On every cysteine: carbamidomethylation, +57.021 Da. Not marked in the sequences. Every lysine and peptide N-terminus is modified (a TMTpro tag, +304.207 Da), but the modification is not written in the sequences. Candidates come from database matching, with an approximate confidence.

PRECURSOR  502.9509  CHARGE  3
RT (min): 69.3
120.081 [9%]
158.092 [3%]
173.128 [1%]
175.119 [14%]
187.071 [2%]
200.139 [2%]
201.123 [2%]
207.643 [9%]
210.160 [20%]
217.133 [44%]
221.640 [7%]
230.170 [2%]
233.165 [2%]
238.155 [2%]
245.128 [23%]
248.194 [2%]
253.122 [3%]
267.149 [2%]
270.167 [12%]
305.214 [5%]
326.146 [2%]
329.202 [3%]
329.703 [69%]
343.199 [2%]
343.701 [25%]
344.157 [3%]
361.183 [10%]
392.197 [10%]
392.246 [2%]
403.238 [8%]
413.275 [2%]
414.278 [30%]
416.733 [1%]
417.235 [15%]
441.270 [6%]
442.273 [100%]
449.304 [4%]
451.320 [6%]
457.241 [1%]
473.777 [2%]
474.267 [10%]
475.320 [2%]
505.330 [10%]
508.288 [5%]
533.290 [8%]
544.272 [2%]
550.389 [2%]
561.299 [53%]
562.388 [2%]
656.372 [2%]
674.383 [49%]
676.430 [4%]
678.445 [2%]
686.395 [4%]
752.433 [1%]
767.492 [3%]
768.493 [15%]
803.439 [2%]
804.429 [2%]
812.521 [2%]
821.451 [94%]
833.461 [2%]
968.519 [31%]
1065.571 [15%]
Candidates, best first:
#1 HPFFLSLGER	99%
Formula: C65[13C]7H108N16[15N]2O17
Precursor error: -0.4 ppm
Bond coverage: 8 of 9
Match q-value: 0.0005
Source protein: Cyclin-dependent kinase 16 (Cdk16, Q04735)
Position in protein: 443-452
Neutral mass: 1505.831 Da
Labelled peaks: {"120.081": "F immonium", "158.092": "y1-NH3", "173.128": "LS-CO internal", "175.119": "y1", "187.071": "GE internal", "201.123": "LS internal", "217.133": "PF-CO internal", "221.640": "b1^2+", "245.128": "PF internal", "270.167": "b2^2+", "305.214": "whole tag", "343.701": "b3^2+", "344.157": "y3-NH3", "361.183": "y3", "392.197": "PFF internal", "414.278": "a1", "417.235": "b4^2+", "442.273": "b1", "457.241": "y4-NH3", "473.777": "b5^2+", "474.267": "y4", "508.288": "b6-H2O^2+", "533.290": "y9^2+", "544.272": "y5-NH3", "561.299": "y5", "656.372": "y6-H2O", "674.383": "y6", "686.395": "b3", "803.439": "y7-H2O", "804.429": "y7-NH3", "821.451": "y7", "833.461": "b4", "968.519": "y8", "1065.571": "y9"}

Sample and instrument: Material from Mus musculus was analysed. Sample conditions: extract: streptavidin-enriched biotinylated proteins; fraction: fraction 10. Protein cleavage by trypsin. Fragmentation was carried out by HCD.